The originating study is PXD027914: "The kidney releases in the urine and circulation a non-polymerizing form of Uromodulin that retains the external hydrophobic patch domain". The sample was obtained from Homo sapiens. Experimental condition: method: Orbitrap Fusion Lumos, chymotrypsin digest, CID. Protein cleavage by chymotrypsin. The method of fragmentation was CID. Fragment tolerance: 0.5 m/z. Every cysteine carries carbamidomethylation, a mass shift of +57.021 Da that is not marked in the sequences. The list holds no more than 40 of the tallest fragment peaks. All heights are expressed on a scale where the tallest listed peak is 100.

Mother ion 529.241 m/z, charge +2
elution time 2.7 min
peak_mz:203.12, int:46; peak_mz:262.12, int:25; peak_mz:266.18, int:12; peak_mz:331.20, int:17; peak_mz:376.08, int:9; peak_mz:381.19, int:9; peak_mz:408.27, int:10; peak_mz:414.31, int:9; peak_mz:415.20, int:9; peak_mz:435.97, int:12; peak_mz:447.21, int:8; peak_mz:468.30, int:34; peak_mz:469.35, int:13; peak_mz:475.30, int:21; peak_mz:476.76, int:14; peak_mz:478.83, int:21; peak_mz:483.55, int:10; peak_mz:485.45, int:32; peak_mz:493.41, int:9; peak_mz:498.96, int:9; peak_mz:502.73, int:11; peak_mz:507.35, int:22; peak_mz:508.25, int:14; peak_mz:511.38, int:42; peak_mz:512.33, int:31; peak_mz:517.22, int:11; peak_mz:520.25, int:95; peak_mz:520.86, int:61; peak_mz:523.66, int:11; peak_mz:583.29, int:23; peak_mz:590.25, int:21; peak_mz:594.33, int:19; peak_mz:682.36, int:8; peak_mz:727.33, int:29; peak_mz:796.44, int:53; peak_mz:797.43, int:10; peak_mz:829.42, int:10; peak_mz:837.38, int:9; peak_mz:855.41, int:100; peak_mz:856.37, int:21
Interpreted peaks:
203.12 y2
331.20 y3
468.30 y4
583.29 y5
682.36 y6
796.44 y7
478.83 y8²⁺
262.12 b2
376.08 b3
475.30 b4
590.25 b5
727.33 b6
855.41 b7
476.76 b8²⁺
837.38 b7-H2O
447.21 a4
520.25 precursor-H2O²⁺
469.35 y4 13C
797.43 y7 13C
856.37 b7 13C
Likeliest peptide: TCNVDHKPS
Confidence in the match: 0.99
Calculated mass: 1056.4658 Da
Share of listed intensity explained: 62%
Backbone bonds with an ion: 8 of 8
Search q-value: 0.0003
Measured neutral mass: 1056.467 Da
Peptide ends: one end was not made by the enzyme
Order taken from the database: none